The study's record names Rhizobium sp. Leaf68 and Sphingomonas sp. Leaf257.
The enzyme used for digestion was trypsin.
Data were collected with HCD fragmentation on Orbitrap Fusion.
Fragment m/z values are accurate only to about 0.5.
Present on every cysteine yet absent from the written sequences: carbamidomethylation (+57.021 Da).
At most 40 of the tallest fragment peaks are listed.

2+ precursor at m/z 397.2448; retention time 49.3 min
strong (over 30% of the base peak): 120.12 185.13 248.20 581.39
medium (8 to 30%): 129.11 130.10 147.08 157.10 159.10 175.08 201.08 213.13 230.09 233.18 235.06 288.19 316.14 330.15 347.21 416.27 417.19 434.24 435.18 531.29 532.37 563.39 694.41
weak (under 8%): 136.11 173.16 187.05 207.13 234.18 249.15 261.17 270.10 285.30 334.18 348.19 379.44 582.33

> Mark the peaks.
- y1 +K, 147.08
- y2 +T, 248.20
- y3 +V, 347.21
- y4 +S, 434.24
- y5 +F, 581.39
- y6 +L, 694.41
- b2 +VL, 213.13
- y1-H2O, 129.11
- y2-H2O, 230.09
- y3-NH3, 330.15
- y4-H2O, 416.27
- y4-NH3, 417.19
- a2, 185.13
- Imm-F, 120.12
- y4 M+1, 435.18
- y5 M+1, 582.33

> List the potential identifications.
1) VLFSVTK - 98%

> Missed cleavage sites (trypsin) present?
No.

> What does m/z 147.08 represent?
m/z 147.08, ion y1, the last residue (K), charge 1+.

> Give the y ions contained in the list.
y1, y2, y3, y4, y5 and y6.

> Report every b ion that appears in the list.
b2.